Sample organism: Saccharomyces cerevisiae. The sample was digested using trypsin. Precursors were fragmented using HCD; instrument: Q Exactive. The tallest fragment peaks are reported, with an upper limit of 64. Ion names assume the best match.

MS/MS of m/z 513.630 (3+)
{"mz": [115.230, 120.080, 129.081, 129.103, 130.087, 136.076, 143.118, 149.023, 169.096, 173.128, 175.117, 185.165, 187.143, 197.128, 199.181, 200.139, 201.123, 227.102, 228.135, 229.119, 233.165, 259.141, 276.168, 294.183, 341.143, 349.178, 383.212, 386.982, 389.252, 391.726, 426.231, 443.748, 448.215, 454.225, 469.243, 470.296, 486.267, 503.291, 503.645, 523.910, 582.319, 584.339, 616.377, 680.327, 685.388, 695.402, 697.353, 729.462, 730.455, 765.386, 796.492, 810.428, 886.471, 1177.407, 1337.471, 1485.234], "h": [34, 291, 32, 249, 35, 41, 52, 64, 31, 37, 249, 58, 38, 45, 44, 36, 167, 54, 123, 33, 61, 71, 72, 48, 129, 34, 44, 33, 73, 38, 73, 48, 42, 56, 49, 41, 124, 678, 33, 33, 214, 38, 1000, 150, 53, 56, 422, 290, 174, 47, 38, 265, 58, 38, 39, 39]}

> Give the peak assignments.
- y1 +R, 175.117
- y2 +T, 276.168
- y3 +I, 389.252
- y4 +N, 503.291
- y5 +L, 616.377
- y6 +L, 729.462
- b2 +DI, 229.119
- b6, 697.353
- b6++, 349.178
- b7 +I, 810.428
- y2-NH3, 259.141
- y4-NH3, 486.267
- b6-NH3, 680.327
- a2, 201.123
- NI-CO internal, 200.139
- PE internal, 227.102
- NI internal, 228.135
- PEN internal, 341.143
- KPEN internal, 469.243

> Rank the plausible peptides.
DIKPENILLNITR [90%]

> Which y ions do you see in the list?
y1, y2, y3, y4, y5 and y6.

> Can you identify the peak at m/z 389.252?
m/z 389.252 represents y3, namely the last 3 residues (ITR), charge 1+.

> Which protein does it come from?
DNA damage response protein kinase DUN1 (DUN1, P39009), residues 328 to 340.